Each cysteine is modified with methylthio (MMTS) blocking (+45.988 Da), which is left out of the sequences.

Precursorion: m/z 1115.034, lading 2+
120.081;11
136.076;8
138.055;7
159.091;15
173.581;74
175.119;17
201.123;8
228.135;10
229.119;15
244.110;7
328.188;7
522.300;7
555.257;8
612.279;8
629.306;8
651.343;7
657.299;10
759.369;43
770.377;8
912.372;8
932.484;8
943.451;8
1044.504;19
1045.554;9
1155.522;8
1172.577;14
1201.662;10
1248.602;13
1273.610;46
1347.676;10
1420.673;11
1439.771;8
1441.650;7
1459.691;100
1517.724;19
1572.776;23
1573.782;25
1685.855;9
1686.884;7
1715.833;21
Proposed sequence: GWGDQLIWTQTYEEALYR (99%)
Chemical formula: C103H145N25O31 | Intensity explained: 52% | Bonds covered: 11 of 17 | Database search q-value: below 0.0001 | Species: Mus musculus | Residues the ladder does not order: G1-W2, G3-Q5, Y12-E13, A15-Y17
Peak assignments:
y11: 1459.691
y10: 1273.610
y12 M+1: 1573.782
y12: 1572.776
y8: 1044.504
y1: 175.119
immonium W: 159.091
y9: 1172.577
b6: 657.299
y13: 1685.855
y9-NH3: 1155.522
a6: 629.306
y7: 943.451
immonium Y: 136.076
b7: 770.377
y11-H2O: 1441.650
y4: 522.300
y5: 651.343
b2: 244.110

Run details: This sample is of Mus musculus origin. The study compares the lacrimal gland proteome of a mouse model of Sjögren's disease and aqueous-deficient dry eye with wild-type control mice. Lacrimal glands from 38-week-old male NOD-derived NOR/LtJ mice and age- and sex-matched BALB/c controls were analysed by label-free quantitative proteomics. The sample: material: lacrimal gland; strain: NOR/LtJ (NOD-derived); health: Sjögren's disease model (dry eye); time: 38 weeks of age; extract: urea lysate, S-Trap tryptic digest. For digestion, trypsin was used. The instrument was Orbitrap Fusion ETD, and the fragmentation method was HCD.